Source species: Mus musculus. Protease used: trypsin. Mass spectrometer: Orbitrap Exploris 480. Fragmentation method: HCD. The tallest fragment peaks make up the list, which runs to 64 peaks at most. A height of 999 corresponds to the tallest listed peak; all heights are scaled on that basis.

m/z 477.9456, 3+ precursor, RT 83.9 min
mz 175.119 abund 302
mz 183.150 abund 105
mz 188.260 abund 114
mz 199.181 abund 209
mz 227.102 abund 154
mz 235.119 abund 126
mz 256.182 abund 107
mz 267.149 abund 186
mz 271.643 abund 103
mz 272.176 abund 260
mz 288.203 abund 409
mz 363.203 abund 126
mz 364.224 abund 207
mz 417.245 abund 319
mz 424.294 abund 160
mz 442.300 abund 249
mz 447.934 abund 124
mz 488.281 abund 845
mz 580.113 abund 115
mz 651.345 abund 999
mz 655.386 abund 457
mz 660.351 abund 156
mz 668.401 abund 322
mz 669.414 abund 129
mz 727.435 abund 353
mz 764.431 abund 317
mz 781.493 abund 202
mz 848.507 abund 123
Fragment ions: 175.12 = y1 +R, 288.20 = y2 +L, 417.25 = y3 +E, 488.28 = y4 +A, 651.35 = y5 +Y, 764.43 = y6 +L, 442.30 = b4, 668.40 = b6 +PE, 781.49 = b7 +L, 424.29 = b4-H2O, 227.10 = int PE
Best candidate: KVLTPELYAELR [very strong]
Modified residues: none; Molecular formula: C66H110N16O19; Calculated monoisotopic mass: 1430.8133 Da; Share of listed intensity explained: 59%; Bonds covered: 7 of 11; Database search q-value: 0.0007; Protein match: Creatine kinase B-type (Ckb, Q04447); Observed mass: 1430.815 Da; Peptide ends: one end was not made by the enzyme